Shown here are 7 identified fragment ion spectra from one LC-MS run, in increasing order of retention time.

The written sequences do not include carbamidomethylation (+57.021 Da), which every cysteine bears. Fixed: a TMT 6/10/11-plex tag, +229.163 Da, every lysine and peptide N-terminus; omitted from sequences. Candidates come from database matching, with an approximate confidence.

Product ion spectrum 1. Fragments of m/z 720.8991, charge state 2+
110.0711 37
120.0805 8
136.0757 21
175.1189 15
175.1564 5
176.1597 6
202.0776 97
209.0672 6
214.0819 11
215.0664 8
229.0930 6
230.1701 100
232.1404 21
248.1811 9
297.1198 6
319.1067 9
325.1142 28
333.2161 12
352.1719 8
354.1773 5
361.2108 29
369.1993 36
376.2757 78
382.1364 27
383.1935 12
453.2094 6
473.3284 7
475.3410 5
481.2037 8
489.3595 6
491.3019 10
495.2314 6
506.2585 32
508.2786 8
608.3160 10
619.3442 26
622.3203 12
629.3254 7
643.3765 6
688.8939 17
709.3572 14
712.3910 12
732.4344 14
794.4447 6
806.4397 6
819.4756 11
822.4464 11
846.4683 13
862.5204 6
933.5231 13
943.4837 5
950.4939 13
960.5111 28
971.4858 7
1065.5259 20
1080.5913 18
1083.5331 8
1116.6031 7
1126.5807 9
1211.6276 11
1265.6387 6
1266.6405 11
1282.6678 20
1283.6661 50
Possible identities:
1. MFNSLQDK (high, 99%)
Marked peaks:
110.0711 37 unknown
120.0805 8 Imm-F
136.0757 21 unknown
175.1189 15 unknown
175.1564 5 unknown
176.1597 6 unknown
202.0776 97 unknown
209.0672 6 unknown
214.0819 11 unknown
215.0664 8 unknown
229.0930 6 unknown
230.1701 100 cleaved tag
232.1404 21 unknown
248.1811 9 unknown
297.1198 6 unknown
319.1067 9 unknown
325.1142 28 unknown
333.2161 12 a(1)
352.1719 8 unknown
354.1773 5 unknown
361.2108 29 b(1)
369.1993 36 unknown
376.2757 78 y(1)
382.1364 27 unknown
383.1935 12 unknown
453.2094 6 unknown
473.3284 7 unknown
475.3410 5 unknown
481.2037 8 unknown
489.3595 6 unknown
491.3019 10 y(2)
495.2314 6 unknown
506.2585 32 unknown
508.2786 8 b(2)
608.3160 10 unknown
619.3442 26 unknown
622.3203 12 b(3)
629.3254 7 unknown
643.3765 6 unknown
688.8939 17 unknown
709.3572 14 b(4)
712.3910 12 precursor-NH3^2+
732.4344 14 y(4)
794.4447 6 a(5)
806.4397 6 unknown
819.4756 11 y(5)
822.4464 11 b(5)
846.4683 13 unknown
862.5204 6 unknown
933.5231 13 y(6)
943.4837 5 unknown
950.4939 13 b(6)
960.5111 28 unknown
971.4858 7 unknown
1065.5259 20 b(7)
1080.5913 18 y(7)
1083.5331 8 unknown
1116.6031 7 unknown
1126.5807 9 unknown
1211.6276 11 unknown
1265.6387 6 unknown
1266.6405 11 unknown
1282.6678 20 unknown
1283.6661 50 unknown

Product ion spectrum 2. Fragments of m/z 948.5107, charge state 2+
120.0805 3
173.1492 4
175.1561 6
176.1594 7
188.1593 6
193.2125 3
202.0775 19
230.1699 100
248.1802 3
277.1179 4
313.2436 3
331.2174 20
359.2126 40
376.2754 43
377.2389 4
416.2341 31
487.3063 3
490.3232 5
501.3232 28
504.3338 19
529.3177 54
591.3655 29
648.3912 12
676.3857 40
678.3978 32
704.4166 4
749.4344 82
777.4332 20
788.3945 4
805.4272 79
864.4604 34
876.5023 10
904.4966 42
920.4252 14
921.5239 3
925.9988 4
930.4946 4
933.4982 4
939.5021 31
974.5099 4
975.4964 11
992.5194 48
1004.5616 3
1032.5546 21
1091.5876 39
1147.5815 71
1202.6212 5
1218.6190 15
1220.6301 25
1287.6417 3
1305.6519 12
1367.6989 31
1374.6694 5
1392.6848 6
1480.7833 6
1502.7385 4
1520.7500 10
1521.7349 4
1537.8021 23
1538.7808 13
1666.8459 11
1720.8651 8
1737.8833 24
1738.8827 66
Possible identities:
1. EGLFEVQDASSQK (high, 99%)
Marked peaks:
120.0805 3 Imm-F
173.1492 4 unknown
175.1561 6 unknown
176.1594 7 unknown
188.1593 6 unknown
193.2125 3 unknown
202.0775 19 unknown
230.1699 100 cleaved tag
248.1802 3 unknown
277.1179 4 int. FE
313.2436 3 unknown
331.2174 20 a(1)
359.2126 40 b(1)
376.2754 43 y(1)
377.2389 4 unknown
416.2341 31 b(2)
487.3063 3 y(2)-NH3
490.3232 5 unknown
501.3232 28 a(3)
504.3338 19 y(2)
529.3177 54 b(3)
591.3655 29 y(3)
648.3912 12 a(4)
676.3857 40 b(4)
678.3978 32 y(4)
704.4166 4 unknown
749.4344 82 y(5)
777.4332 20 a(5)
788.3945 4 unknown
805.4272 79 b(5)
864.4604 34 y(6)
876.5023 10 a(6)
904.4966 42 b(6)
920.4252 14 unknown
921.5239 3 unknown
925.9988 4 unknown
930.4946 4 unknown
933.4982 4 unknown
939.5021 31 precursor-H2O^2+
974.5099 4 y(7)-H2O
975.4964 11 y(7)-NH3
992.5194 48 y(7)
1004.5616 3 a(7)
1032.5546 21 b(7)
1091.5876 39 y(8)
1147.5815 71 b(8)
1202.6212 5 y(9)-H2O
1218.6190 15 b(9)
1220.6301 25 y(9)
1287.6417 3 b(10)-H2O
1305.6519 12 b(10)
1367.6989 31 y(10)
1374.6694 5 b(11)-H2O
1392.6848 6 b(11)
1480.7833 6 y(11)
1502.7385 4 b(12)-H2O
1520.7500 10 b(12)
1521.7349 4 unknown
1537.8021 23 y(12)
1538.7808 13 unknown
1666.8459 11 unknown
1720.8651 8 unknown
1737.8833 24 unknown
1738.8827 66 unknown

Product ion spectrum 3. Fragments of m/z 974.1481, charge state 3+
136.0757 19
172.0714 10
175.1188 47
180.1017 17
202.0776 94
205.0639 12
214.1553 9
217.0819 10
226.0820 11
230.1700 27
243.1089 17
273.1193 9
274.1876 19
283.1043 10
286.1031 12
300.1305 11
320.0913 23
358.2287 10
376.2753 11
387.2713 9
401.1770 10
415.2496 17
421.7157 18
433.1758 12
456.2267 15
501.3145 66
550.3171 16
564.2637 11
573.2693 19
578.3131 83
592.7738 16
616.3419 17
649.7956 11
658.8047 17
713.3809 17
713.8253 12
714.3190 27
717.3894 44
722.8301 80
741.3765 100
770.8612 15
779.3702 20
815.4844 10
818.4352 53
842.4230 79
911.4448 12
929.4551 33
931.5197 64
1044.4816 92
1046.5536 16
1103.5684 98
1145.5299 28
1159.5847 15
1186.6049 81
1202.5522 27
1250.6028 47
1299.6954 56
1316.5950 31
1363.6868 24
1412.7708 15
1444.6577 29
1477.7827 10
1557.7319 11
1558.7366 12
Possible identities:
1. GAGYYTSDTGNQLIM(ox)GDLTTDNLVR (high, 99%)
Marked peaks:
136.0757 19 Imm-Y
172.0714 10 int. GN
175.1188 47 y(1)
180.1017 17 unknown
202.0776 94 unknown
205.0639 12 int. M(ox)G
214.1553 9 unknown
217.0819 10 int. DT
226.0820 11 unknown
230.1700 27 cleaved tag
243.1089 17 int. NQ
273.1193 9 int. TGN
274.1876 19 y(2)
283.1043 10 unknown
286.1031 12 unknown
300.1305 11 int. GNQ
320.0913 23 int. M(ox)GD
358.2287 10 b(2)
376.2753 11 unknown
387.2713 9 y(3)
401.1770 10 int. TGNQ
415.2496 17 b(3)
421.7157 18 unknown
433.1758 12 int. IM(ox)GD
456.2267 15 unknown
501.3145 66 y(4)
550.3171 16 a(4)
564.2637 11 unknown
573.2693 19 unknown
578.3131 83 b(4)
592.7738 16 unknown
616.3419 17 y(5)
649.7956 11 unknown
658.8047 17 unknown
713.3809 17 a(5)
713.8253 12 unknown
714.3190 27 unknown
717.3894 44 y(6)
722.8301 80 unknown
741.3765 100 b(5)
770.8612 15 unknown
779.3702 20 unknown
815.4844 10 unknown
818.4352 53 y(7)
842.4230 79 b(6)
911.4448 12 b(7)-H2O
929.4551 33 b(7)
931.5197 64 y(8)
1044.4816 92 b(8)
1046.5536 16 y(9)
1103.5684 98 y(10)
1145.5299 28 b(9)
1159.5847 15 unknown
1186.6049 81 y(11)-CH4SO
1202.5522 27 b(10)
1250.6028 47 y(11)
1299.6954 56 y(12)-CH4SO
1316.5950 31 b(11)
1363.6868 24 y(12)
1412.7708 15 y(13)-CH4SO
1444.6577 29 b(12)
1477.7827 10 unknown
1557.7319 11 b(13)
1558.7366 12 b(13) isotope

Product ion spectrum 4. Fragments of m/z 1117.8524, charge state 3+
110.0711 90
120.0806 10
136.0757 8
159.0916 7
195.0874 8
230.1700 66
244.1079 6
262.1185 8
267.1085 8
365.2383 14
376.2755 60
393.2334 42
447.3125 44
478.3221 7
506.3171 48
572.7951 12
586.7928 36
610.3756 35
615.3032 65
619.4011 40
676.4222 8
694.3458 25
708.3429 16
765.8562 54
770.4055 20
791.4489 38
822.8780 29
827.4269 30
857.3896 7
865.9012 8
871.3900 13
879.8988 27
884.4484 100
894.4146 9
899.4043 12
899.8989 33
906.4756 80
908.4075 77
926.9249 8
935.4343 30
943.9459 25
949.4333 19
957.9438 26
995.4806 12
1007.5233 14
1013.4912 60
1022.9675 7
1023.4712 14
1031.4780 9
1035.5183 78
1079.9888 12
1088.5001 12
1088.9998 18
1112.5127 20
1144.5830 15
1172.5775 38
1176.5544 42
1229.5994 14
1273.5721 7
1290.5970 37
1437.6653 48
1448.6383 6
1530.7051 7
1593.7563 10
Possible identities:
1. YLIGDDEHGWDNNGVFNYEGGCYAK (high, 99%)
Marked peaks:
110.0711 90 Imm-H
120.0806 10 Imm-F
136.0757 8 Imm-Y
159.0916 7 Imm-W
195.0874 8 int. HG
230.1700 66 cleaved tag
244.1079 6 int. GW
262.1185 8 int. FN
267.1085 8 int. EH
365.2383 14 a(1)
376.2755 60 y(1)
393.2334 42 b(1)
447.3125 44 y(2)
478.3221 7 a(2)
506.3171 48 b(2)
572.7951 12 unknown
586.7928 36 b(8)^2+
610.3756 35 y(3)
615.3032 65 b(9)^2+
619.4011 40 b(3)
676.4222 8 b(4)
694.3458 25 unknown
708.3429 16 b(10)^2+
765.8562 54 b(11)^2+
770.4055 20 y(4)
791.4489 38 b(5)
822.8780 29 b(12)^2+
827.4269 30 y(5)
857.3896 7 unknown
865.9012 8 unknown
871.3900 13 b(13)-NH3^2+
879.8988 27 b(13)^2+
884.4484 100 y(6)
894.4146 9 unknown
899.4043 12 b(14)-H2O^2+
899.8989 33 b(14)-NH3^2+
906.4756 80 b(6)
908.4075 77 b(14)^2+
926.9249 8 unknown
935.4343 30 unknown
943.9459 25 unknown
949.4333 19 b(15)-NH3^2+
957.9438 26 b(15)^2+
995.4806 12 y(7)-H2O
1007.5233 14 a(7)
1013.4912 60 y(7)
1022.9675 7 b(16)-NH3^2+
1023.4712 14 b(16)-NH3^2+ isotope
1031.4780 9 b(16)^2+
1035.5183 78 b(7)
1079.9888 12 b(17)-NH3^2+
1088.5001 12 b(17)^2+
1088.9998 18 b(17)^2+ isotope
1112.5127 20 unknown
1144.5830 15 a(8)
1172.5775 38 b(8)
1176.5544 42 y(8)
1229.5994 14 b(9)
1273.5721 7 y(9)-NH3
1290.5970 37 y(9)
1437.6653 48 y(10)
1448.6383 6 unknown
1530.7051 7 b(11)
1593.7563 10 y(12)

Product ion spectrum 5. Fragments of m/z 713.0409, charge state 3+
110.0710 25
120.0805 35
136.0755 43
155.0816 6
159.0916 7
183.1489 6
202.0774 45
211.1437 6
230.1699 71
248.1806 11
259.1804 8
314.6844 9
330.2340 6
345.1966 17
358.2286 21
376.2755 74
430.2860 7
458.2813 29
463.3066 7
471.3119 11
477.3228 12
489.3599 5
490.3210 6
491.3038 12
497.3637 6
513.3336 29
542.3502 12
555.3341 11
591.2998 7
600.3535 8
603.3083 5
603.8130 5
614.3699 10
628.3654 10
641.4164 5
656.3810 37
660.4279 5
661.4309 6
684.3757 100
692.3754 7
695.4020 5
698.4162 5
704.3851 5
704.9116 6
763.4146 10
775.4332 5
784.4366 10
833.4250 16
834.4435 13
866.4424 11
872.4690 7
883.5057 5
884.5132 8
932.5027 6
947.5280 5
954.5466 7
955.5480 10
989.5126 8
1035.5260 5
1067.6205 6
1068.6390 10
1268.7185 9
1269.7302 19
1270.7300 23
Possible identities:
1. METIEVGPFEFHDK (high, 99%)
Marked peaks:
110.0710 25 Imm-H
120.0805 35 Imm-F
136.0755 43 unknown
155.0816 6 unknown
159.0916 7 unknown
183.1489 6 unknown
202.0774 45 unknown
211.1437 6 unknown
230.1699 71 cleaved tag
248.1806 11 unknown
259.1804 8 unknown
314.6844 9 y(3)^2+
330.2340 6 unknown
345.1966 17 unknown
358.2286 21 unknown
376.2755 74 y(1)
430.2860 7 unknown
458.2813 29 unknown
463.3066 7 unknown
471.3119 11 unknown
477.3228 12 unknown
489.3599 5 unknown
490.3210 6 unknown
491.3038 12 y(2)
497.3637 6 unknown
513.3336 29 unknown
542.3502 12 unknown
555.3341 11 unknown
591.2998 7 b(3)
600.3535 8 unknown
603.3083 5 y(8)^2+
603.8130 5 y(8)^2+ isotope
614.3699 10 unknown
628.3654 10 y(3)
641.4164 5 unknown
656.3810 37 unknown
660.4279 5 unknown
661.4309 6 unknown
684.3757 100 unknown
692.3754 7 unknown
695.4020 5 unknown
698.4162 5 unknown
704.3851 5 b(4)
704.9116 6 unknown
763.4146 10 unknown
775.4332 5 y(4)
784.4366 10 unknown
833.4250 16 b(5)
834.4435 13 unknown
866.4424 11 unknown
872.4690 7 unknown
883.5057 5 unknown
884.5132 8 unknown
932.5027 6 b(6)
947.5280 5 unknown
954.5466 7 unknown
955.5480 10 unknown
989.5126 8 b(7)
1035.5260 5 unknown
1067.6205 6 unknown
1068.6390 10 unknown
1268.7185 9 unknown
1269.7302 19 unknown
1270.7300 23 unknown

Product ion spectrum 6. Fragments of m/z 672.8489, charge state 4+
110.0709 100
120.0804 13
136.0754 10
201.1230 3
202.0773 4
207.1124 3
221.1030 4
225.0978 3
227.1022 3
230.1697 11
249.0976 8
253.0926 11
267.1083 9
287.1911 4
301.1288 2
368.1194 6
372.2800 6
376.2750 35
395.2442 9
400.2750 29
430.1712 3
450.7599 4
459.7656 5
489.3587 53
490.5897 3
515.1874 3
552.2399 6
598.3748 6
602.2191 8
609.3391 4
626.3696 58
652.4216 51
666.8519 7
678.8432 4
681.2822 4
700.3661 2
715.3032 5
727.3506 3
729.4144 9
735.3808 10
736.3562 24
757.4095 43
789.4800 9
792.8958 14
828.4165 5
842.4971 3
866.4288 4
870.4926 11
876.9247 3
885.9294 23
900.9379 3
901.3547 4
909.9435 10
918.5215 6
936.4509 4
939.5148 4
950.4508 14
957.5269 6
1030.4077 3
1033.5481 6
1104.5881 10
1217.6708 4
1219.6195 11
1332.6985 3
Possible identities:
1. GLPEMISFDHDLADEHYLK (high, 99%)
Marked peaks:
110.0709 100 Imm-H
120.0804 13 Imm-F
136.0754 10 Imm-Y
201.1230 3 int. IS
202.0773 4 unknown
207.1124 3 unknown
221.1030 4 unknown
225.0978 3 int. DH-CO
227.1022 3 int. PE
230.1697 11 cleaved tag
249.0976 8 int. EH-H2O
253.0926 11 int. DH
267.1083 9 int. EH
287.1911 4 b(1)
301.1288 2 int. HY
368.1194 6 int. DHD
372.2800 6 a(2)
376.2750 35 y(1)
395.2442 9 y(4)^2+
400.2750 29 b(2)
430.1712 3 int. EHY
450.7599 4 y(5)-H2O^2+
459.7656 5 y(5)^2+
489.3587 53 y(2)
490.5897 3 y(10)^3+
515.1874 3 int. FDHD
552.2399 6 unknown
598.3748 6 a(4)
602.2191 8 unknown
609.3391 4 y(8)^2+
626.3696 58 b(4)
652.4216 51 y(3)
666.8519 7 y(9)^2+
678.8432 4 b(10)^2+
681.2822 4 unknown
700.3661 2 unknown
715.3032 5 unknown
727.3506 3 b(11)-H2O^2+
729.4144 9 a(5)
735.3808 10 y(10)^2+
736.3562 24 b(11)^2+
757.4095 43 b(5)
789.4800 9 y(4)
792.8958 14 b(12)^2+
828.4165 5 b(13)^2+
842.4971 3 a(6)
866.4288 4 y(12)^2+
870.4926 11 b(6)
876.9247 3 b(14)-H2O^2+
885.9294 23 b(14)^2+
900.9379 3 y(13)-H2O^2+
901.3547 4 unknown
909.9435 10 y(13)^2+
918.5215 6 y(5)
936.4509 4 unknown
939.5148 4 b(7)-H2O
950.4508 14 b(15)^2+
957.5269 6 b(7)
1030.4077 3 unknown
1033.5481 6 y(6)
1104.5881 10 b(8)
1217.6708 4 y(8)
1219.6195 11 b(9)
1332.6985 3 y(9)

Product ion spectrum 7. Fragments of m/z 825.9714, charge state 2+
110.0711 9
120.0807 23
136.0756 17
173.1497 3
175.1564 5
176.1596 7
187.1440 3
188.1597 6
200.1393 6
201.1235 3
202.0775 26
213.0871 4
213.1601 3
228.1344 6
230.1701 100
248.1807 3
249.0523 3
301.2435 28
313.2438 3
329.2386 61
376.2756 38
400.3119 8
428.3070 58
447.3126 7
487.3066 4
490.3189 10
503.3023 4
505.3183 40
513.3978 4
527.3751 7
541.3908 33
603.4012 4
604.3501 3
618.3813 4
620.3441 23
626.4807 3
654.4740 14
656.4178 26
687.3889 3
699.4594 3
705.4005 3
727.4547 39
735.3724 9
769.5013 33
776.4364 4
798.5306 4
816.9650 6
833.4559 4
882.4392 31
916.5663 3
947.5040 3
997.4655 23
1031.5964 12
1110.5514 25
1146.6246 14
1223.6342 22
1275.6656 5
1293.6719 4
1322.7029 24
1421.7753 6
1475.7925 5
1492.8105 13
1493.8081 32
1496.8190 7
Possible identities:
1. VVILDFDDEK (high, 99%)
Marked peaks:
110.0711 9 unknown
120.0807 23 Imm-F
136.0756 17 unknown
173.1497 3 unknown
175.1564 5 unknown
176.1596 7 unknown
187.1440 3 unknown
188.1597 6 unknown
200.1393 6 unknown
201.1235 3 unknown
202.0775 26 unknown
213.0871 4 unknown
213.1601 3 int. VI
228.1344 6 unknown
230.1701 100 cleaved tag
248.1807 3 unknown
249.0523 3 unknown
301.2435 28 a(1)
313.2438 3 unknown
329.2386 61 b(1)
376.2756 38 y(1)
400.3119 8 a(2)
428.3070 58 b(2)
447.3126 7 unknown
487.3066 4 y(2)-H2O
490.3189 10 unknown
503.3023 4 unknown
505.3183 40 y(2)
513.3978 4 a(3)
527.3751 7 unknown
541.3908 33 b(3)
603.4012 4 unknown
604.3501 3 unknown
618.3813 4 unknown
620.3441 23 y(3)
626.4807 3 a(4)
654.4740 14 b(4)
656.4178 26 unknown
687.3889 3 unknown
699.4594 3 unknown
705.4005 3 unknown
727.4547 39 unknown
735.3724 9 y(4)
769.5013 33 b(5)
776.4364 4 unknown
798.5306 4 unknown
816.9650 6 precursor-H2O^2+
833.4559 4 unknown
882.4392 31 y(5)
916.5663 3 b(6)
947.5040 3 unknown
997.4655 23 y(6)
1031.5964 12 b(7)
1110.5514 25 y(7)
1146.6246 14 b(8)
1223.6342 22 y(8)
1275.6656 5 b(9)
1293.6719 4 unknown
1322.7029 24 y(9)
1421.7753 6 unknown
1475.7925 5 unknown
1492.8105 13 unknown
1493.8081 32 unknown
1496.8190 7 unknown

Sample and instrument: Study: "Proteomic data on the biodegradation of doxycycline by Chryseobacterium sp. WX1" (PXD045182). Sampled organism(s): Chryseobacterium sp. P567. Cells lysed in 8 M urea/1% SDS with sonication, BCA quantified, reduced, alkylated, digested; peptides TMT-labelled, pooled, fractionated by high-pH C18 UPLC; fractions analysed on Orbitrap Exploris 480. Sample details: strain: WX1; material: cells; time: 24 h; medium: doxycycline degradation medium. Digestion was done with trypsin. Note that the data were acquired on Orbitrap Exploris 480 with HCD fragmentation.